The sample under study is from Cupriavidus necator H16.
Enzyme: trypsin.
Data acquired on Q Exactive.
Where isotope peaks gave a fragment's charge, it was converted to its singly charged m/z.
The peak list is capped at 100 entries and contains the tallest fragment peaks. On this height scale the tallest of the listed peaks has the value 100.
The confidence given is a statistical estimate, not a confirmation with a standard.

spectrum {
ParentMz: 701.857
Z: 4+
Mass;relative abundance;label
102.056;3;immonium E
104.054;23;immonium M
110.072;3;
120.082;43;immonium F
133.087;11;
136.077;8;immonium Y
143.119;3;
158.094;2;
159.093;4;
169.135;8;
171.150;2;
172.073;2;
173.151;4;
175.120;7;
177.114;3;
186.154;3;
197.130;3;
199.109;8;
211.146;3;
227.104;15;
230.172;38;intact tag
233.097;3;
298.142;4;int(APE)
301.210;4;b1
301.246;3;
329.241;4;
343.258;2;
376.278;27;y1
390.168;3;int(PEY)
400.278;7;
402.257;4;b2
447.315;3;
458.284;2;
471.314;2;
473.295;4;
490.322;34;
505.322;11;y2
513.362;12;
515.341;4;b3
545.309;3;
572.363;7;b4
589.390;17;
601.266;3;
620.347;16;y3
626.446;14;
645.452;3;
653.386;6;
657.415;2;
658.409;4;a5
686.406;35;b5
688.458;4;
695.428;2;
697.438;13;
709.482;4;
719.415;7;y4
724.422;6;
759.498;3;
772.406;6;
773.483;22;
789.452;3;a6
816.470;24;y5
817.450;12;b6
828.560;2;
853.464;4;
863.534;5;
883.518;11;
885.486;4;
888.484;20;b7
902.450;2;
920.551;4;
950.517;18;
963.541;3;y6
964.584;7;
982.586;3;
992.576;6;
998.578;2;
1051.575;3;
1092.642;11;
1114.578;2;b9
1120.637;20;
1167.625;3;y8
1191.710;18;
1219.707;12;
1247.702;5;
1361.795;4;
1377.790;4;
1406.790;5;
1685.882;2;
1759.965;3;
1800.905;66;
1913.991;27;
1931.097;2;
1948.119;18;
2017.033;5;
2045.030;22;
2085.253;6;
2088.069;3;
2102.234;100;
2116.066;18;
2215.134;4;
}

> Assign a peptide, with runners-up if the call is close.
(tmt)-ATIGNMAPEYGATMGFFPVDEK(tmt), 0.99

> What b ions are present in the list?
b1, b2, b3, b4, b5, b6, b7 and b9.

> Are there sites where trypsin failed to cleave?
No missed cleavages.

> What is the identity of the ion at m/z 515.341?
The ion b3 gives the peak at m/z 515.341; it corresponds to the first 3 residues (ATI), charge 1+.

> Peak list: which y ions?
y1, y2, y3, y4, y5, y6 and y8.